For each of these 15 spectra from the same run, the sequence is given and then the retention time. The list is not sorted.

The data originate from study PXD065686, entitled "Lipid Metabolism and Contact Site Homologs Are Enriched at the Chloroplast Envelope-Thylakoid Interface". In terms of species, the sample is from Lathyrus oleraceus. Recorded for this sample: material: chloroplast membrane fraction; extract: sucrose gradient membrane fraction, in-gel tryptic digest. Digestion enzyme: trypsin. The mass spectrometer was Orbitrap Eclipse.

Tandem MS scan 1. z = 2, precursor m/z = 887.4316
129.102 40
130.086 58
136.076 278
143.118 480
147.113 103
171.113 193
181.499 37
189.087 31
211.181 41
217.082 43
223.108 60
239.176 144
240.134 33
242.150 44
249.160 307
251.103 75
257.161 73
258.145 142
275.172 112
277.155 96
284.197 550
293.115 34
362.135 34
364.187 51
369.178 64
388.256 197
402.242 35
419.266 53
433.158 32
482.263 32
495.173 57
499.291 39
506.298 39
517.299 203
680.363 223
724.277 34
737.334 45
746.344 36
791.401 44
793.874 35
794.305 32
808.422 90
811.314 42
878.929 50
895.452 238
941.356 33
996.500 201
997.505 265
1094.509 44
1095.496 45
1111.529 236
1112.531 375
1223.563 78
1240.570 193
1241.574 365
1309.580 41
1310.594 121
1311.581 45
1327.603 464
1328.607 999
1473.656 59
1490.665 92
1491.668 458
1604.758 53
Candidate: GILYSEDTSQYELQK (0.99)
Marked peaks:
| m/z | ion |
|---|---|
| 147.113 | y1 |
| 275.172 | y2 |
| 388.256 | y3 |
| 517.299 | y4 |
| 680.363 | y5 |
| 808.422 | y6 |
| 895.452 | y7 |
| 996.500 | y8 |
| 1111.529 | y9 |
| 1240.570 | y10 |
| 1327.603 | y11 |
| 1490.665 | y12 |
| 171.113 | b2 |
| 284.197 | b3 |
| 1094.509 | b10 |
| 129.102 | y1-H2O |
| 130.086 | y1-NH3 |
| 257.161 | y2-H2O |
| 258.145 | y2-NH3 |
| 499.291 | y4-H2O |
| 791.401 | y6-NH3 |
| 143.118 | a2 |
| 189.087 | int. TS |
| 217.082 | int. SE |
| 223.108 | int. YS-CO |
| 242.150 | int. LQ |
| 249.160 | int. LY-CO |
| 251.103 | int. YS |
| 277.155 | int. LY |
| 293.115 | int. YE |
| 364.187 | int. LYS |
| 433.158 | int. SEDT |
| 495.173 | int. YSED |
| 136.076 | imm(Y) |
RT: 64.0 min

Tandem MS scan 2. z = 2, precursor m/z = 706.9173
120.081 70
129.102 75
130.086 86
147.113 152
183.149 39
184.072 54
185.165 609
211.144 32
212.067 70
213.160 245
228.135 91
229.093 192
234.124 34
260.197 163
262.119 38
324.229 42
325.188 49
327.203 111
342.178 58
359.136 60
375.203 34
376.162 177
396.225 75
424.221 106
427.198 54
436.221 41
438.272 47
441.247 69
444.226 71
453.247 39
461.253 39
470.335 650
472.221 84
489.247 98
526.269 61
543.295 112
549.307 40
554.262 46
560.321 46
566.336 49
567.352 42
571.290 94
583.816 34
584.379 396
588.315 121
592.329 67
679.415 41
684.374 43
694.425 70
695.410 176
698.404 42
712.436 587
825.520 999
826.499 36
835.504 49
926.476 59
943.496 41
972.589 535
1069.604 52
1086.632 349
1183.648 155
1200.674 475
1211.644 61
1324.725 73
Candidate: VLNNFLQNPLLK (0.99)
Marked peaks:
| m/z | ion |
|---|---|
| 147.113 | y1 |
| 260.197 | y2 |
| 470.335 | y4 |
| 584.379 | y5 |
| 712.436 | y6 |
| 825.520 | y7 |
| 972.589 | y8 |
| 1086.632 | y9 |
| 1200.674 | y10 |
| 213.160 | b2 |
| 327.203 | b3 |
| 441.247 | b4 |
| 588.315 | b5 |
| 943.496 | b8 |
| 129.102 | y1-H2O |
| 130.086 | y1-NH3 |
| 567.352 | y5-NH3 |
| 695.410 | y6-NH3 |
| 1069.604 | y9-NH3 |
| 1183.648 | y10-NH3 |
| 592.329 | y10-NH3++ |
| 424.221 | b4-NH3 |
| 571.290 | b5-NH3 |
| 684.374 | b6-NH3 |
| 926.476 | b8-NH3 |
| 185.165 | a2 |
| 560.321 | a5 |
| 698.404 | prec-NH3++ |
| 183.149 | int. PL-CO |
| 211.144 | int. PL |
| 228.135 | int. LN |
| 229.093 | int. NN |
| 234.124 | int. NF-CO |
| 262.119 | int. NF |
| 324.229 | int. PLL |
| 325.188 | int. NPL |
| 342.178 | int. LNN |
| 375.203 | int. NFL |
| 376.162 | int. NNF |
| 438.272 | int. NPLL |
| 453.247 | int. LQNP |
| 489.247 | int. LNNF |
| 120.081 | imm(F) |
RT: 88.8 min

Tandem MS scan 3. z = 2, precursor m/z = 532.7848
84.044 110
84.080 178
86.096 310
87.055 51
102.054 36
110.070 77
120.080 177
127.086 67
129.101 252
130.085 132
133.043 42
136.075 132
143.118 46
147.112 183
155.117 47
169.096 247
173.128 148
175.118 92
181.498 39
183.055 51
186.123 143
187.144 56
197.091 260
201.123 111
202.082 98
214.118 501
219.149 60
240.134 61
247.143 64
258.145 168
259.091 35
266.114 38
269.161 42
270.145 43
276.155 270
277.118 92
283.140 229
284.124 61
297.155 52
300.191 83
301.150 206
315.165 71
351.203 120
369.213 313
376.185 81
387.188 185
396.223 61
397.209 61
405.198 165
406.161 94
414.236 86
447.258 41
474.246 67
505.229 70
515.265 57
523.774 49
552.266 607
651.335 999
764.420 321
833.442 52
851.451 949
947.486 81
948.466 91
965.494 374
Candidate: VNSIVFEEK (0.99)
Marked peaks:
| m/z | ion |
|---|---|
| 147.112 | y1 |
| 276.155 | y2 |
| 405.198 | y3 |
| 552.266 | y4 |
| 651.335 | y5 |
| 764.420 | y6 |
| 851.451 | y7 |
| 965.494 | y8 |
| 214.118 | b2 |
| 301.150 | b3 |
| 414.236 | b4 |
| 129.101 | y1-H2O |
| 130.085 | y1-NH3 |
| 258.145 | y2-H2O |
| 387.188 | y3-H2O |
| 833.442 | y7-H2O |
| 947.486 | y8-H2O |
| 948.466 | y8-NH3 |
| 474.246 | y8-H2O++ |
| 197.091 | b2-NH3 |
| 283.140 | b3-H2O |
| 284.124 | b3-NH3 |
| 396.223 | b4-H2O |
| 397.209 | b4-NH3 |
| 186.123 | a2 |
| 523.774 | prec-H2O++ |
| 173.128 | int. SI-CO |
| 201.123 | int. SI |
| 202.082 | int. NS |
| 219.149 | int. VF-CO |
| 247.143 | int. VF |
| 259.091 | int. EE |
| 277.118 | int. FE |
| 297.155 | int. NSI-H2O |
| 300.191 | int. SIV |
| 315.165 | int. NSI |
| 376.185 | int. VFE |
| 406.161 | int. FEE |
| 447.258 | int. SIVF |
| 505.229 | int. VFEE |
| 84.044 | imm(E-H2O) |
| 84.080 | imm(K-NH3) |
| 86.096 | imm(L/I) |
| 87.055 | imm(N) |
| 102.054 | imm(E) |
| 120.080 | imm(F) |
RT: 42.7 min

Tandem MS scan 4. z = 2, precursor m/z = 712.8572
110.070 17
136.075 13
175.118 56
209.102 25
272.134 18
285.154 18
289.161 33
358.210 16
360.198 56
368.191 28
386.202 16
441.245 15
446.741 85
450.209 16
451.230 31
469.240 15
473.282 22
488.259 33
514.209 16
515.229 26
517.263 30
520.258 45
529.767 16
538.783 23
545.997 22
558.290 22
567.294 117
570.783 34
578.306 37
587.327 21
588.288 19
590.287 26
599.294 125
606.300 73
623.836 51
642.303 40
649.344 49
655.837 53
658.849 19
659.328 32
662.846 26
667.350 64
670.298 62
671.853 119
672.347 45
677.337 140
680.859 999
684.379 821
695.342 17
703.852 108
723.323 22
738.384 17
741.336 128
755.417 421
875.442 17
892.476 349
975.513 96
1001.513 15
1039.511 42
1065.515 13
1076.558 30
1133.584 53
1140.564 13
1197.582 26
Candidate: GGIGTM[Oxidation]HAPNLANR (0.99)
Marked peaks:
| m/z | ion |
|---|---|
| 175.118 | y1 |
| 289.161 | y2 |
| 360.198 | y3 |
| 473.282 | y4 |
| 587.327 | y5 |
| 684.379 | y6 |
| 755.417 | y7 |
| 892.476 | y8 |
| 446.741 | y8++ |
| 1039.511 | y9 |
| 520.258 | y9++ |
| 1140.564 | y10 |
| 570.783 | y10++ |
| 1197.582 | y11 |
| 599.294 | y11++ |
| 655.837 | y12++ |
| 285.154 | b4 |
| 386.202 | b5 |
| 670.298 | b7 |
| 741.336 | b8 |
| 1065.515 | b11 |
| 272.134 | y2-NH3 |
| 667.350 | y6-NH3 |
| 738.384 | y7-NH3 |
| 875.442 | y8-NH3 |
| 975.513 | y9-CH4SO |
| 488.259 | y9-CH4SO++ |
| 1076.558 | y10-CH4SO |
| 538.783 | y10-CH4SO++ |
| 1133.584 | y11-CH4SO |
| 567.294 | y11-CH4SO++ |
| 590.287 | y11-H2O++ |
| 623.836 | y12-CH4SO++ |
| 368.191 | b5-H2O |
| 469.240 | b6-CH4SO |
| 515.229 | b6-H2O |
| 606.300 | b7-CH4SO |
| 677.337 | b8-CH4SO |
| 723.323 | b8-H2O |
| 1001.513 | b11-CH4SO |
| 358.210 | a5 |
| 642.303 | a7 |
| 680.859 | prec-CH4SO++ |
| 703.852 | prec-H2O++ |
| 209.102 | int. HA |
| 110.070 | imm(H) |
RT: 24.5 min

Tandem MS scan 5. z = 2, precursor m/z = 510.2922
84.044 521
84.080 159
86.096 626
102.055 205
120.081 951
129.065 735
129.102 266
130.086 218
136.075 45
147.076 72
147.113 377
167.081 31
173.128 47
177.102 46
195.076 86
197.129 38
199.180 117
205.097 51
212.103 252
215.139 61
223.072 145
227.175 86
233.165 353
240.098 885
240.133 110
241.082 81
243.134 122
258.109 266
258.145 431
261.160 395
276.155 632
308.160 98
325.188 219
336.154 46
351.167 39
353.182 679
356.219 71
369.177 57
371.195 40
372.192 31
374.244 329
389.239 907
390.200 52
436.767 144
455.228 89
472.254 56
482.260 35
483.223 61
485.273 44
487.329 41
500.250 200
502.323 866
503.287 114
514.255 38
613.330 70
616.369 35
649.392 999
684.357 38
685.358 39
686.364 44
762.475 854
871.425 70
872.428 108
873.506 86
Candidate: EQLFIIEK (0.99)
Marked peaks:
| m/z | ion |
|---|---|
| 147.113 | y1 |
| 276.155 | y2 |
| 389.239 | y3 |
| 502.323 | y4 |
| 649.392 | y5 |
| 762.475 | y6 |
| 258.109 | b2 |
| 371.195 | b3 |
| 129.102 | y1-H2O |
| 130.086 | y1-NH3 |
| 258.145 | y2-H2O |
| 873.506 | y7-NH3 |
| 436.767 | y7-H2O++ |
| 240.098 | b2-H2O |
| 241.082 | b2-NH3 |
| 353.182 | b3-H2O |
| 500.250 | b4-H2O |
| 613.330 | b5-H2O |
| 102.055 | a1 |
| 199.180 | int. II-CO |
| 215.139 | int. IE-CO |
| 227.175 | int. II |
| 233.165 | int. LF-CO |
| 243.134 | int. IE |
| 261.160 | int. LF |
| 356.219 | int. IIE |
| 374.244 | int. LFI |
| 487.329 | int. LFII |
| 503.287 | int. FIIE |
| 84.044 | imm(E-H2O) |
| 84.080 | imm(K-NH3) |
| 86.096 | imm(L/I) |
| 120.081 | imm(F) |
RT: 65.1 min

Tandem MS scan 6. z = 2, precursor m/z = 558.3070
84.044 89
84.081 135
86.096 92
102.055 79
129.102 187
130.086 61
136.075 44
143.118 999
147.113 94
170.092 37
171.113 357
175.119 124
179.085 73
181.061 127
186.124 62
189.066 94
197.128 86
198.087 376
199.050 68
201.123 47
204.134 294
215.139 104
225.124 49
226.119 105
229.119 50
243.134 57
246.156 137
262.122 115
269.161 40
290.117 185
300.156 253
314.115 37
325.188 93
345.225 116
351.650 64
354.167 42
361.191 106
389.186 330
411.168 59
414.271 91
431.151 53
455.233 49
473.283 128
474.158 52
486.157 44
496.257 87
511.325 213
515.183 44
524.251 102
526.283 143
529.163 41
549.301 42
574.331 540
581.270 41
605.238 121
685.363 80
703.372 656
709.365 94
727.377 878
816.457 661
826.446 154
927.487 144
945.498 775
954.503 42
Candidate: AVELETQVAR (0.99)
Marked peaks:
| m/z | ion |
|---|---|
| 175.119 | y1 |
| 246.156 | y2 |
| 345.225 | y3 |
| 473.283 | y4 |
| 574.331 | y5 |
| 703.372 | y6 |
| 816.457 | y7 |
| 945.498 | y8 |
| 171.113 | b2 |
| 300.156 | b3 |
| 685.363 | y6-H2O |
| 927.487 | y8-H2O |
| 143.118 | a2 |
| 549.301 | prec-H2O++ |
| 201.123 | int. VE-CO |
| 215.139 | int. EL-CO |
| 225.124 | int. EL-H2O |
| 229.119 | int. VE |
| 243.134 | int. EL |
| 84.044 | imm(E-H2O) |
| 86.096 | imm(L/I) |
| 102.055 | imm(E) |
RT: 35.1 min

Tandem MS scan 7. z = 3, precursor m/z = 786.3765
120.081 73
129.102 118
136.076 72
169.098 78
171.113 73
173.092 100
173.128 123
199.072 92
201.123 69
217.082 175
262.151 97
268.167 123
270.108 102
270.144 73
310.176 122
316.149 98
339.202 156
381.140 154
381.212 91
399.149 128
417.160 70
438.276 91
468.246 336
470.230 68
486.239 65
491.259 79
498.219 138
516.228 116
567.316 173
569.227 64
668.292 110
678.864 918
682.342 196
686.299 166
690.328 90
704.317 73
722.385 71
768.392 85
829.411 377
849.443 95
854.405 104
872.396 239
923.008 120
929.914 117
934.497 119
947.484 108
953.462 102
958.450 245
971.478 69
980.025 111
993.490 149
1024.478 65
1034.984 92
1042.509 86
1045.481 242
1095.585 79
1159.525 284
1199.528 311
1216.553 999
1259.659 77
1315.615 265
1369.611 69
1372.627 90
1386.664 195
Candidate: EASEVSTPAVAVGNSEFDVSAYK (0.98)
Marked peaks:
| m/z | ion |
|---|---|
| 310.176 | y2 |
| 381.212 | y3 |
| 468.246 | y4 |
| 567.316 | y5 |
| 682.342 | y6 |
| 829.411 | y7 |
| 958.450 | y8 |
| 1045.481 | y9 |
| 1159.525 | y10 |
| 1216.553 | y11 |
| 1315.615 | y12 |
| 1386.664 | y13 |
| 417.160 | b4 |
| 516.228 | b5 |
| 704.317 | b7 |
| 872.396 | b9 |
| 971.478 | b10 |
| 1042.509 | b11 |
| 129.102 | y1-H2O |
| 1199.528 | y11-NH3 |
| 1369.611 | y13-NH3 |
| 270.108 | b3-H2O |
| 399.149 | b4-H2O |
| 498.219 | b5-H2O |
| 686.299 | b7-H2O |
| 854.405 | b9-H2O |
| 953.462 | b10-H2O |
| 173.092 | a2 |
| 169.098 | int. PA |
| 171.113 | int. AV |
| 199.072 | int. SE-H2O |
| 217.082 | int. SE |
| 268.167 | int. PAV |
| 270.144 | int. TPA |
| 316.149 | int. SEV |
| 339.202 | int. PAVA |
| 120.081 | imm(F) |
| 136.076 | imm(Y) |
RT: 78.5 min

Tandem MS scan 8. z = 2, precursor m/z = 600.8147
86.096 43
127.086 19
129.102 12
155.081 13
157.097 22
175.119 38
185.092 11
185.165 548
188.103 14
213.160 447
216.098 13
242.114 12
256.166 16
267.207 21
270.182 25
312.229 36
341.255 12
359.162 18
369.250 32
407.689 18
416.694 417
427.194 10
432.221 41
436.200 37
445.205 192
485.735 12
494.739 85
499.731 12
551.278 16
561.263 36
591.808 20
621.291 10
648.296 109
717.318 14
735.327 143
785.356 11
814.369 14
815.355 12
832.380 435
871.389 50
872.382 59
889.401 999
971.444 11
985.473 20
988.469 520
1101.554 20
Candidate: VLVGPSSEQER (0.99)
Marked peaks:
| m/z | ion |
|---|---|
| 175.119 | y1 |
| 432.221 | y3 |
| 561.263 | y4 |
| 648.296 | y5 |
| 735.327 | y6 |
| 832.380 | y7 |
| 416.694 | y7++ |
| 889.401 | y8 |
| 445.205 | y8++ |
| 988.469 | y9 |
| 494.739 | y9++ |
| 1101.554 | y10 |
| 551.278 | y10++ |
| 213.160 | b2 |
| 312.229 | b3 |
| 369.250 | b4 |
| 717.318 | y6-H2O |
| 359.162 | y6-H2O++ |
| 814.369 | y7-H2O |
| 815.355 | y7-NH3 |
| 407.689 | y7-H2O++ |
| 871.389 | y8-H2O |
| 872.382 | y8-NH3 |
| 436.200 | y8-H2O++ |
| 971.444 | y9-NH3 |
| 485.735 | y9-H2O++ |
| 185.165 | a2 |
| 341.255 | a4 |
| 591.808 | prec-H2O++ |
| 127.086 | int. GP-CO |
| 129.102 | int. VG-CO |
| 155.081 | int. GP |
| 157.097 | int. VG |
| 185.092 | int. PS |
| 242.114 | int. GPS |
| 270.182 | int. LVG |
| 86.096 | imm(L/I) |
RT: 23.1 min

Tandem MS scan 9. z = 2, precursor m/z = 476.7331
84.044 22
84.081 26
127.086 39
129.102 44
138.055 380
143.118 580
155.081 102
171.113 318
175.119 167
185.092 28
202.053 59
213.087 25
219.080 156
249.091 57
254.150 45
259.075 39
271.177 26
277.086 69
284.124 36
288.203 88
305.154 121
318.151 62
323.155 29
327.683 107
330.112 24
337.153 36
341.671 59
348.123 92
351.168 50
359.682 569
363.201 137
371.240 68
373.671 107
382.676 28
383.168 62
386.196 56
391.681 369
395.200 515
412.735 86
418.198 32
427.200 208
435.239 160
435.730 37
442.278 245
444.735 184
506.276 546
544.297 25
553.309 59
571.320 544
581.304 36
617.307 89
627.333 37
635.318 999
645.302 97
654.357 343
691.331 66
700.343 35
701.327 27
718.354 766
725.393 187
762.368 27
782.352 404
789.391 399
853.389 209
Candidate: VAM[Oxidation]EAM[Oxidation]IR (0.99)
Marked peaks:
| m/z | ion |
|---|---|
| 175.119 | y1 |
| 288.203 | y2 |
| 435.239 | y3 |
| 506.276 | y4 |
| 635.318 | y5 |
| 782.352 | y6 |
| 391.681 | y6++ |
| 853.389 | y7 |
| 427.200 | y7++ |
| 171.113 | b2 |
| 318.151 | b3 |
| 271.177 | y2-NH3 |
| 371.240 | y3-CH4SO |
| 442.278 | y4-CH4SO |
| 571.320 | y5-CH4SO |
| 617.307 | y5-H2O |
| 718.354 | y6-CH4SO |
| 359.682 | y6-CH4SO++ |
| 382.676 | y6-H2O++ |
| 383.168 | y6-NH3++ |
| 789.391 | y7-CH4SO |
| 395.200 | y7-CH4SO++ |
| 418.198 | y7-H2O++ |
| 254.150 | b3-CH4SO |
| 143.118 | a2 |
| 444.735 | prec-CH4SO++ |
| 219.080 | int. AM[Oxidation] |
| 249.091 | int. M[Oxidation]E-CO |
| 259.075 | int. M[Oxidation]E-H2O |
| 277.086 | int. M[Oxidation]E |
| 330.112 | int. AM[Oxidation]E-H2O |
| 348.123 | int. AM[Oxidation]E |
| 84.044 | imm(E-H2O) |
RT: 15.2 min

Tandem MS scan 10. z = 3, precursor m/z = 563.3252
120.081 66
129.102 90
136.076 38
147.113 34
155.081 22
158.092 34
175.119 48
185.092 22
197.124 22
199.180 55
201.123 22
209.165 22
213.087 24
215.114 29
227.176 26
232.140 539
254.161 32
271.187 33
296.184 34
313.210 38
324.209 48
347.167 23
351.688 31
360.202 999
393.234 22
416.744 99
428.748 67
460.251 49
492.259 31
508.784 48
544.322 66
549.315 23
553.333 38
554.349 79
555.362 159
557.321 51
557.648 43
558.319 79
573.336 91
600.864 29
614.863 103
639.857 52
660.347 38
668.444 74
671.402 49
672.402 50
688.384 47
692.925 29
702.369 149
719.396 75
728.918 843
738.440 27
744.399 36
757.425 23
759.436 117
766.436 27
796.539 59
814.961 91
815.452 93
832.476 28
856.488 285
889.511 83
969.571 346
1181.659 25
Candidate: RRPPPDLPSVLLDGR (0.99)
Marked peaks:
| m/z | ion |
|---|---|
| 175.119 | y1 |
| 232.140 | y2 |
| 347.167 | y3 |
| 460.251 | y4 |
| 573.336 | y5 |
| 672.402 | y6 |
| 759.436 | y7 |
| 856.488 | y8 |
| 428.748 | y8++ |
| 969.571 | y9 |
| 1181.659 | y11 |
| 639.857 | y12++ |
| 688.384 | y13++ |
| 766.436 | y14++ |
| 313.210 | b2 |
| 254.161 | b4++ |
| 719.396 | b6 |
| 360.202 | b6++ |
| 832.476 | b7 |
| 416.744 | b7++ |
| 508.784 | b9++ |
| 558.319 | b10++ |
| 614.863 | b11++ |
| 671.402 | b12++ |
| 728.918 | b13++ |
| 757.425 | b14++ |
| 158.092 | y1-NH3 |
| 215.114 | y2-NH3 |
| 296.184 | b2-NH3 |
| 393.234 | b3-NH3 |
| 197.124 | b3-NH3++ |
| 702.369 | b6-NH3 |
| 351.688 | b6-NH3++ |
| 815.452 | b7-NH3 |
| 549.315 | b10-H2O++ |
| 557.321 | prec-H2O+++ |
| 557.648 | prec-NH3+++ |
| 185.092 | int. PS |
| 199.180 | int. LL-CO |
| 213.087 | int. PD |
| 227.176 | int. LL |
RT: 64.8 min

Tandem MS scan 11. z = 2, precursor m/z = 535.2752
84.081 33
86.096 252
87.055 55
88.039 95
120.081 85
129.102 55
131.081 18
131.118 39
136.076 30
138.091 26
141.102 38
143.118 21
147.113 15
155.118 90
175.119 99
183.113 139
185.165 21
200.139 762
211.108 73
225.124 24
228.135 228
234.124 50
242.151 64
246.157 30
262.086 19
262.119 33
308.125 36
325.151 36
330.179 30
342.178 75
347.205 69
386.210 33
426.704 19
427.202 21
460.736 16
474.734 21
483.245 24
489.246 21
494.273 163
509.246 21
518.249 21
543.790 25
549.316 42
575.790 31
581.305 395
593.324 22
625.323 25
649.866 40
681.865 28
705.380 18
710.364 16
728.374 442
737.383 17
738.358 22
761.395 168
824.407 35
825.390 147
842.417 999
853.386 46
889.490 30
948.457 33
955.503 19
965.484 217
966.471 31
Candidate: NLNFSFTAR (0.99)
Marked peaks:
| m/z | ion |
|---|---|
| 175.119 | y1 |
| 246.157 | y2 |
| 347.205 | y3 |
| 494.273 | y4 |
| 581.305 | y5 |
| 728.374 | y6 |
| 842.417 | y7 |
| 955.503 | y8 |
| 228.135 | b2 |
| 342.178 | b3 |
| 489.246 | b4 |
| 330.179 | y3-NH3 |
| 710.364 | y6-H2O |
| 825.390 | y7-NH3 |
| 211.108 | b2-NH3 |
| 325.151 | b3-NH3 |
| 87.055 | a1 |
| 200.139 | a2 |
| 234.124 | int. NF-CO |
| 262.119 | int. NF |
| 86.096 | imm(L/I) |
| 120.081 | imm(F) |
RT: 65.0 min

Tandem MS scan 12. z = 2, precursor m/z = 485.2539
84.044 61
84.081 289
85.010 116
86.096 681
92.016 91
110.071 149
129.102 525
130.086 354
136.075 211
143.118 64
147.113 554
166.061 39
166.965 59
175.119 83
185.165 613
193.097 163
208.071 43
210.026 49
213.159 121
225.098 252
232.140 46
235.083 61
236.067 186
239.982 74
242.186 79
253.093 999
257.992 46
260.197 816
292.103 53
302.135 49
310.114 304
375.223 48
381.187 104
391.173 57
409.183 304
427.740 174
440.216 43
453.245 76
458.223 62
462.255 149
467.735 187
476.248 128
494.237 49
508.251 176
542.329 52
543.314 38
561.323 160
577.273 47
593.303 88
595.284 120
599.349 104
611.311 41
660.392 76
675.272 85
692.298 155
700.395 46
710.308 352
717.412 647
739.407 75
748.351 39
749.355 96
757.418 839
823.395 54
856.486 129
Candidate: DHGVVSDLK (0.99)
Marked peaks:
| m/z | ion |
|---|---|
| 147.113 | y1 |
| 260.197 | y2 |
| 375.223 | y3 |
| 462.255 | y4 |
| 561.323 | y5 |
| 660.392 | y6 |
| 717.412 | y7 |
| 427.740 | y8++ |
| 253.093 | b2 |
| 310.114 | b3 |
| 409.183 | b4 |
| 508.251 | b5 |
| 595.284 | b6 |
| 710.308 | b7 |
| 823.395 | b8 |
| 129.102 | y1-H2O |
| 130.086 | y1-NH3 |
| 242.186 | y2-H2O |
| 543.314 | y5-H2O |
| 235.083 | b2-H2O |
| 292.103 | b3-H2O |
| 391.173 | b4-H2O |
| 577.273 | b6-H2O |
| 692.298 | b7-H2O |
| 225.098 | a2 |
| 381.187 | a4 |
| 476.248 | prec-H2O++ |
| 302.135 | int. VSD |
| 84.081 | imm(K-NH3) |
| 86.096 | imm(L/I) |
| 110.071 | imm(H) |
Probable second peptide in the scan: IVGTGPQAVK/2 at m/z 485.29, with b2 213.159, y5 542.329, y6 599.349, y7 700.395, y8 757.418, y9 856.486
RT: 18.6 min

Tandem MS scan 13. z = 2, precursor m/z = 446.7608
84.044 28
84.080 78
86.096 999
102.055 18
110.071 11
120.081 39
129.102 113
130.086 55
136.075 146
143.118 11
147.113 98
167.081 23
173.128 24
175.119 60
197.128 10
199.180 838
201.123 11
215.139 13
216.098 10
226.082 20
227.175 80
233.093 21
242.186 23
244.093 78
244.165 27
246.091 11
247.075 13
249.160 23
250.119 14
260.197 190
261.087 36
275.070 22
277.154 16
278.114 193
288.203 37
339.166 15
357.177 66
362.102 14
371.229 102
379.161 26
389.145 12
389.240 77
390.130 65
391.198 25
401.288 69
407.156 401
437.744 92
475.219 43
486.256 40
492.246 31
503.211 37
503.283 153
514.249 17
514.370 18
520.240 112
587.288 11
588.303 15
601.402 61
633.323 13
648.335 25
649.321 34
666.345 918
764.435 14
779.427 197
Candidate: LIYNELK (0.99)
Marked peaks:
| m/z | ion |
|---|---|
| 147.113 | y1 |
| 260.197 | y2 |
| 389.240 | y3 |
| 503.283 | y4 |
| 666.345 | y5 |
| 779.427 | y6 |
| 227.175 | b2 |
| 633.323 | b5 |
| 129.102 | y1-H2O |
| 130.086 | y1-NH3 |
| 242.186 | y2-H2O |
| 371.229 | y3-H2O |
| 486.256 | y4-NH3 |
| 648.335 | y5-H2O |
| 649.321 | y5-NH3 |
| 199.180 | a2 |
| 216.098 | int. NE-CO |
| 226.082 | int. NE-H2O |
| 244.093 | int. NE |
| 249.160 | int. IY-CO |
| 250.119 | int. YN-CO |
| 277.154 | int. IY |
| 278.114 | int. YN |
| 339.166 | int. NEL-H2O |
| 357.177 | int. NEL |
| 389.145 | int. YNE-H2O |
| 391.198 | int. IYN |
| 407.156 | int. YNE |
| 520.240 | int. IYNE |
| 84.044 | imm(E-H2O) |
| 84.080 | imm(K-NH3) |
| 86.096 | imm(L/I) |
| 102.055 | imm(E) |
| 136.075 | imm(Y) |
RT: 42.2 min

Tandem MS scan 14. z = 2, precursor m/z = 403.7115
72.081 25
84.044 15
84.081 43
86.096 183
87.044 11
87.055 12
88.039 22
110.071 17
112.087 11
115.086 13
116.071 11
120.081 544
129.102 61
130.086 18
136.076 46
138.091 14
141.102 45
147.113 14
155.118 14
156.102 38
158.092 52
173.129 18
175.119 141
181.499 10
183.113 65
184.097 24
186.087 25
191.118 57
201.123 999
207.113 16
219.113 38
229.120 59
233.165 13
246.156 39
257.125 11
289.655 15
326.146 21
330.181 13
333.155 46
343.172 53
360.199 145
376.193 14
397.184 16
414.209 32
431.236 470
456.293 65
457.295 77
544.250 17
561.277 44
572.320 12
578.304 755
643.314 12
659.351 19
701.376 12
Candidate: DLFANAR (0.99)
Marked peaks:
| m/z | ion |
|---|---|
| 175.119 | y1 |
| 246.156 | y2 |
| 360.199 | y3 |
| 431.236 | y4 |
| 578.304 | y5 |
| 289.655 | y5++ |
| 229.120 | b2 |
| 158.092 | y1-NH3 |
| 343.172 | y3-NH3 |
| 414.209 | y4-NH3 |
| 88.039 | a1 |
| 201.123 | a2 |
| 186.087 | int. AN |
| 191.118 | int. FA-CO |
| 219.113 | int. FA |
| 257.125 | int. ANA |
| 333.155 | int. FAN |
| 86.096 | imm(L/I) |
| 87.055 | imm(N) |
| 112.087 | imm(R-NH3) |
| 120.081 | imm(F) |
RT: 37.0 min

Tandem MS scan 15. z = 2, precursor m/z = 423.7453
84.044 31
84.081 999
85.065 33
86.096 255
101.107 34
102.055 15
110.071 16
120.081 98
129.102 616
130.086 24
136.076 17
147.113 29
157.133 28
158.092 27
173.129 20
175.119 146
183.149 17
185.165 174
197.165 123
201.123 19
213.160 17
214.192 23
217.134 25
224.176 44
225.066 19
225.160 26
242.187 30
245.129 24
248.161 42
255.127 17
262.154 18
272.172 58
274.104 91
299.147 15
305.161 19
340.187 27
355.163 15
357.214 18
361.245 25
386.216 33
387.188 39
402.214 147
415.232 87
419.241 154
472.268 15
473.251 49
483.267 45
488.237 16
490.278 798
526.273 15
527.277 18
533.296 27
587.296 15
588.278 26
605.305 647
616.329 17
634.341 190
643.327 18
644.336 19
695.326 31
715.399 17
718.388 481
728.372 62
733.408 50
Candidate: KLDAPFR (0.99)
Marked peaks:
| m/z | ion |
|---|---|
| 175.119 | y1 |
| 419.241 | y3 |
| 490.278 | y4 |
| 605.305 | y5 |
| 718.388 | y6 |
| 242.187 | b2 |
| 357.214 | b3 |
| 158.092 | y1-NH3 |
| 305.161 | y2-NH3 |
| 402.214 | y3-NH3 |
| 472.268 | y4-H2O |
| 473.251 | y4-NH3 |
| 587.296 | y5-H2O |
| 588.278 | y5-NH3 |
| 224.176 | b2-H2O |
| 225.160 | b2-NH3 |
| 340.187 | b3-NH3 |
| 101.107 | a1 |
| 214.192 | a2 |
| 415.232 | prec-NH3++ |
| 217.134 | int. PF-CO |
| 245.129 | int. PF |
| 84.081 | imm(K-NH3) |
| 86.096 | imm(L/I) |
| 120.081 | imm(F) |
RT: 23.8 min